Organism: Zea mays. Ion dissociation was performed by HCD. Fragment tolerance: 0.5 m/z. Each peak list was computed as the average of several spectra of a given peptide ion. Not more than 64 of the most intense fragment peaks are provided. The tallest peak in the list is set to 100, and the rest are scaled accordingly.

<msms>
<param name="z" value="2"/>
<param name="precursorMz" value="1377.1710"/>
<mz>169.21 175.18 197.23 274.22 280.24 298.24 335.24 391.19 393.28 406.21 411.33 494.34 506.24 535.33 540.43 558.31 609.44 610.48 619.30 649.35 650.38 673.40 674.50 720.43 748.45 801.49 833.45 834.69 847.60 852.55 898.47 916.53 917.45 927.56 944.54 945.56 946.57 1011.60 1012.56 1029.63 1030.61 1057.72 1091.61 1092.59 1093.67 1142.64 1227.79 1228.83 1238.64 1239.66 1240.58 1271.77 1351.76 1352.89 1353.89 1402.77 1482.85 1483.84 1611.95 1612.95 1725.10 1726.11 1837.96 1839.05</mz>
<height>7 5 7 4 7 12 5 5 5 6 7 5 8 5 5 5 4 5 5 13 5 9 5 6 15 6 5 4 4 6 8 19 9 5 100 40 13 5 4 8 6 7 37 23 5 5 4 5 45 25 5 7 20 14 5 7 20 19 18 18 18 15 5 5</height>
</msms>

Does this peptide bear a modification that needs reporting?
Reportable modification: yes; oxidation on M5 and carbamidomethylation on C22.

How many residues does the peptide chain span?
The peptide is 23 residues long.

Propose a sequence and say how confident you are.
PVTLM(ox)DQDILEMIFFPVVNEAC(cam)R [very strong]

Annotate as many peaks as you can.
944.54 is y8 | 1238.64 is y10 | 945.56 is y8 isotope | 1091.61 is y9 | 1239.66 is y10 isotope | 1092.59 is y9 isotope | 1482.85 is y12 | 1351.76 is y11 | 1483.84 is y12 isotope | 916.53 is b8 | 1612.95 is y13 isotope | 1725.10 is y14 | 1611.95 is y13 | 1726.11 is y14 isotope | 748.45 is y6 | 1352.89 is y11 isotope | 649.35 is y5 | 298.24 is b3 | 673.40 is b6 | 917.45 is b8 isotope | 1029.63 is b9 | 898.47 is b8-H2O | 1402.77 is b12 | 1271.77 is b11 | 280.24 is b3-H2O | 411.33 is b4 | 197.23 is b2 | 169.21 is a2 | 406.21 is y3 | 1030.61 is b9 isotope | 801.49 is b7 | 1837.96 is y15 | 393.28 is b4-H2O | 1228.83 is y20^2+ | 175.18 is y1 | 1839.05 is y15 isotope | 650.38 is y5 isotope | 1142.64 is b10 | 535.33 is y4 | 558.31 is b5 | 335.24 is y2 | 540.43 is b5-H2O | 927.56 is y8-NH3 | 1011.60 is b9-H2O | 847.60 is y7

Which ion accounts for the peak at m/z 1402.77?
The ion b12 gives the peak at m/z 1402.77; it corresponds to the first 12 residues (PVTLMDQDILEM), charge 1+.